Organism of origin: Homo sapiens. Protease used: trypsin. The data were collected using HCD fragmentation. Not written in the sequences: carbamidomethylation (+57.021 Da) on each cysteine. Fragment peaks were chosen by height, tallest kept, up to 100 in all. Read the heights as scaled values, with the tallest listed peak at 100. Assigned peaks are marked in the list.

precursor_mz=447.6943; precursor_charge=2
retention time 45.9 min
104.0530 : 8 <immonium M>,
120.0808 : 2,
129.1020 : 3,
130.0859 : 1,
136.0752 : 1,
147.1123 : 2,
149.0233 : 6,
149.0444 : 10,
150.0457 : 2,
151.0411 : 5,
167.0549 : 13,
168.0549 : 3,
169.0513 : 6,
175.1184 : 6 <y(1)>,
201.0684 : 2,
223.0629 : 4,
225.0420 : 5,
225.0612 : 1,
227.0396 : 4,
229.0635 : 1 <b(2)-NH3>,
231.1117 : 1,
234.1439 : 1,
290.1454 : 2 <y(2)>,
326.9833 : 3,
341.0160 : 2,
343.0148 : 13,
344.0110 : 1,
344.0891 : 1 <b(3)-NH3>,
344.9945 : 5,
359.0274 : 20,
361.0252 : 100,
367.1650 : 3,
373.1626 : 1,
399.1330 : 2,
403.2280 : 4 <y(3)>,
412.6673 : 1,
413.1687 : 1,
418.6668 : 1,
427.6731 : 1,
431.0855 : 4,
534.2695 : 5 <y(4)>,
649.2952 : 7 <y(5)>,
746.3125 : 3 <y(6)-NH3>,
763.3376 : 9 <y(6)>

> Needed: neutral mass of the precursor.
893.374 Da; that is (m/z − 1.00728) times 2.

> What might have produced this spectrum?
{"MNDMLDR": "99%"}

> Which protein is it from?
Polyamine-modulated factor 1-binding protein 1 (PMFBP1, Q8TBY8), residues 584 to 590.

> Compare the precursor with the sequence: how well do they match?
The m/z should be 447.6940 in theory, so the error is +0.6 ppm.

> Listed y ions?
y1, y2, y3, y4, y5 and y6.